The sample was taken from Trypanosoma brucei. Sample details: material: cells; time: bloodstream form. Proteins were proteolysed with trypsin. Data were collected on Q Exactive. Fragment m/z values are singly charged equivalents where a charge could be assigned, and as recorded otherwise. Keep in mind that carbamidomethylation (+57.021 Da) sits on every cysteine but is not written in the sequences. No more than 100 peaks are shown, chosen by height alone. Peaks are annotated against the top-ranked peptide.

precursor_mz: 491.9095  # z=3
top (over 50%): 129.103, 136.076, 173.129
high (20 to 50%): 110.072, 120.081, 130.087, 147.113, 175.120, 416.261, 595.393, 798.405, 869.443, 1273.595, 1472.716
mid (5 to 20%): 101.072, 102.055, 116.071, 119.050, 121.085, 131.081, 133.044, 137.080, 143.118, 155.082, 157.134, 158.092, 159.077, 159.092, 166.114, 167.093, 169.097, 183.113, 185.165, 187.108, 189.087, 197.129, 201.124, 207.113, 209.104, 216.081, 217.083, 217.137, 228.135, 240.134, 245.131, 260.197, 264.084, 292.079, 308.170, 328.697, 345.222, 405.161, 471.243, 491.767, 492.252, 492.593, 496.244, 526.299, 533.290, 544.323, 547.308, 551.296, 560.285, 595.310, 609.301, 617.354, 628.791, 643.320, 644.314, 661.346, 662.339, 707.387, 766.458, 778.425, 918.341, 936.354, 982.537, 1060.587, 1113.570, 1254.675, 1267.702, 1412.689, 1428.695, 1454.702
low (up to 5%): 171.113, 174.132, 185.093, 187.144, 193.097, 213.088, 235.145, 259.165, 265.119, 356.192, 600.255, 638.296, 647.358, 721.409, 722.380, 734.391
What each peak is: 101.07 imm Q, 110.07 imm H, 133.04 imm C(cam), 158.09 y1-NH3, 173.13 a2, 174.13 a2 M+1, 175.12 y1, 183.11 b2-H2O, 201.12 b2, 405.16 int. CMI, 533.29 y4, 628.79 y10-NH3++, 644.31 y5-NH3, 661.35 y5, 798.41 y6, 869.44 y7, 982.54 y8, 1113.57 y9, 1273.60 y10
Likeliest peptide: TVCMIAHQMINR (prob. 99%)
Mass error: +1.1 ppm; Explained intensity: 26%; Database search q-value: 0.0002; Species: Trypanosoma brucei; Measured neutral mass: 1472.707 Da; Stretches of unproven order: T1-V2, M9-N11